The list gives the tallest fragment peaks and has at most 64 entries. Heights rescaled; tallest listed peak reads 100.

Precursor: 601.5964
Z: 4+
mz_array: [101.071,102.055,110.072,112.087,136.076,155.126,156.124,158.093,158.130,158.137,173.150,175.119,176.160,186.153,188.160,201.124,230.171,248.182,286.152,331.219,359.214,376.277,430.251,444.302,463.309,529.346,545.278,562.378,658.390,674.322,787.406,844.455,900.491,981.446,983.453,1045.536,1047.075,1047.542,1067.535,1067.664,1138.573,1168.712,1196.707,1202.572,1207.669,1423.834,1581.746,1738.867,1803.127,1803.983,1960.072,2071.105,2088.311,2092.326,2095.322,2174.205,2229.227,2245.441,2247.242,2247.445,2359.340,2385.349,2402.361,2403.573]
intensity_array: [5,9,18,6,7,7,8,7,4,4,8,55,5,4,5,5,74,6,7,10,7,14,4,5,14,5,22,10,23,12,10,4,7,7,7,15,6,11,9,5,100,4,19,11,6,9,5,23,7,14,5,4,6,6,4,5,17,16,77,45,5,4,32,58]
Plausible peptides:
#1 [TMT6plex]-TLHK[TMT6plex]EELNMSK[TMT6plex]TER - fairly confident, 90%
Molecular formula: C95[13C]12H182N25[15N]3O31S | Calculated mass: 2402.3560 Da | Intensity explained: 26% | Protein: Deubiquitinating protein VCPIP1 (VCPIP1, Q96JH7) | Order not fixed by the main ion series: H3-E5, L7-N8, M9-E13
Matched peaks: immonium E = 102.055, immonium H = 110.072, immonium R-NH3 = 112.087, y1-NH3 = 158.093, y1 = 175.119, whole tag = 230.171, y2-H2O = 286.152, b1 = 331.219, b2 = 444.302, b5 = 1067.664, a6 = 1168.712, b6 = 1196.707, y8 = 1207.669, b8 = 1423.834, y12 = 1960.072

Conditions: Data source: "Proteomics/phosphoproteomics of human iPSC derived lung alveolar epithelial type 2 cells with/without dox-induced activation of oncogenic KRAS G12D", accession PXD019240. Source species: Homo sapiens. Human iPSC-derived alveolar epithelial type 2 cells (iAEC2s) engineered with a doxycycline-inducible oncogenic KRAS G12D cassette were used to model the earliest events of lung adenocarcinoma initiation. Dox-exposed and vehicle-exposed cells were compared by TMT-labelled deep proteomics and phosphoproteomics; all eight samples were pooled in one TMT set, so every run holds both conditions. Experimental condition: strain: iPSC line with NKX2-1 GFP and SFTPC tdTomato reporters; material: iPSC-derived alveolar epithelial type 2 cells; genotype: doxycycline-inducible KRAS G12D in AAVS1; extract: whole proteome; tmt mix: doxycycline vs vehicle. For digestion, trypsin was used. Which instrument? Q Exactive HF-X. Where isotope peaks gave a fragment's charge, it was converted to its singly charged m/z.